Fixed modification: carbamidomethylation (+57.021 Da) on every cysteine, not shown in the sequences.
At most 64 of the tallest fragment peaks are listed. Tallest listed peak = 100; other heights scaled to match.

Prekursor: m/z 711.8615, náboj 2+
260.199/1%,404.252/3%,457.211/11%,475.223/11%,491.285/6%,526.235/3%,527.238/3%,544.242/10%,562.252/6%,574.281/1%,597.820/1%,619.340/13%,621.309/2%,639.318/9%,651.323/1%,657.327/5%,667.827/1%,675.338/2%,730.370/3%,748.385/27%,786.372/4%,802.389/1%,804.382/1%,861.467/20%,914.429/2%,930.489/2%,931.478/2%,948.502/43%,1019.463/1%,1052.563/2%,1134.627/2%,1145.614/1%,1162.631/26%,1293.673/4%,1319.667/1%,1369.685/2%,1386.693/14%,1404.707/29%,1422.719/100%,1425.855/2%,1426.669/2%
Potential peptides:
1) EMK[hydroxyisobutyryl]SLEQSGSLK [good, 90%]
Error: +0.9 ppm
Cleavages seen: 9 of 11
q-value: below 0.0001
Protein match: Lambda-crystallin homolog (Cryl1, Q99KP3)
Protein's organism: Mus musculus
Precursor neutral mass: 1421.708 Da
Fragment matches:
260.199/1% y2,404.252/3% y4,457.211/11% b3-H2O,475.223/11% b3,491.285/6% y5,526.235/3% unknown,527.238/3% unknown,544.242/10% b4-H2O,562.252/6% b4,574.281/1% unknown,597.820/1% unknown,619.340/13% y6,621.309/2% unknown,639.318/9% unknown,651.323/1% unknown,657.327/5% b5-H2O,667.827/1% unknown,675.338/2% b5,730.370/3% y7-H2O,748.385/27% y7,786.372/4% b6-H2O,802.389/1% unknown,804.382/1% b6,861.467/20% y8,914.429/2% b7-H2O,930.489/2% y9-H2O,931.478/2% y9-NH3,948.502/43% y9,1019.463/1% b8,1052.563/2% unknown,1134.627/2% unknown,1145.614/1% y10-NH3,1162.631/26% y10,1293.673/4% y11,1319.667/1% unknown,1369.685/2% unknown,1386.693/14% unknown,1404.707/29% unknown,1422.719/100% precursor,1425.855/2% unknown,1426.669/2% unknown

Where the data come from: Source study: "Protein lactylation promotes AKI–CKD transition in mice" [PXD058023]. Sample source (organism): Mus musculus. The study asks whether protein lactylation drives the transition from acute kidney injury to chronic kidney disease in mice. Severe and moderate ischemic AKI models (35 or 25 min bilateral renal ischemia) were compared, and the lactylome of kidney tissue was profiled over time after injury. Sample details: material: kidney. The digestion used trypsin. Spectra from timsTOF Pro. Processing: isotope clusters collapsed and converted to charge 1; other peaks left as measured.